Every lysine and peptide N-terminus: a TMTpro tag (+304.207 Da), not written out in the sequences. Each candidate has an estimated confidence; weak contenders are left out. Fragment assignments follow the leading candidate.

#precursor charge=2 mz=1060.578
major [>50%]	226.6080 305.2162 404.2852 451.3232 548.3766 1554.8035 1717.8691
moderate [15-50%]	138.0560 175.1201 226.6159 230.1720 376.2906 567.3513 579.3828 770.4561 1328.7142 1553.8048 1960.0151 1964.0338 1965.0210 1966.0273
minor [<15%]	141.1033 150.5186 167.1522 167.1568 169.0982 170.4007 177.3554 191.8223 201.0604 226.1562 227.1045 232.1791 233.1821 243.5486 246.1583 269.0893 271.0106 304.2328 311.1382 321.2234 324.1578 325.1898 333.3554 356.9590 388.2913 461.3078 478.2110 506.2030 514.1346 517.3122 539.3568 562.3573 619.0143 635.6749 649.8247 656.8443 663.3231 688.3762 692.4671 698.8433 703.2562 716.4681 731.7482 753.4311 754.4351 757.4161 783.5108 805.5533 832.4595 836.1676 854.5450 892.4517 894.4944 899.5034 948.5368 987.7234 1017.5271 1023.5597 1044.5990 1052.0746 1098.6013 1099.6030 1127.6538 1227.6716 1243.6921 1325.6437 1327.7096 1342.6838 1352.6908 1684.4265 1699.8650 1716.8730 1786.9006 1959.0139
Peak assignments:
ion	m/z
y1	175.1201
cleaved tag	305.2162
int(PGVA)	325.1898
a1	376.2906
b1	404.2852
y5	517.3122
a2	539.3568
b2	567.3513
y8-NH3	753.4311
y8	770.4561
b5	894.4944
y9	899.5034
precursor-NH3 2+	1052.0746
y11	1098.6013
y13	1327.7096
y15	1553.8048
y16	1716.8730
Best hit: VYPETQAQEPGVAASLR
Chance of being right: 99%
Modifications: only the fixed ones
Molecular formula: C87[13C]7H151N23[15N]2O30
Bond coverage: 9 of 16
Protein's organism: Mus musculus
Neutral mass: 2119.141 Da
Residues the ladder does not order: P3-E4, A7-Q8, P10-V12, A13-L16

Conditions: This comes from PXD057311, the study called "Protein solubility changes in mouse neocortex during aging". Taxonomy: Mus musculus. The sample: run type: fraction series; material: neocortex; fraction: basic pH fraction 54. Proteins were subjected to digestion with trypsin. Mass spectrometer: Orbitrap Exploris 480. Fragmentation method: HCD.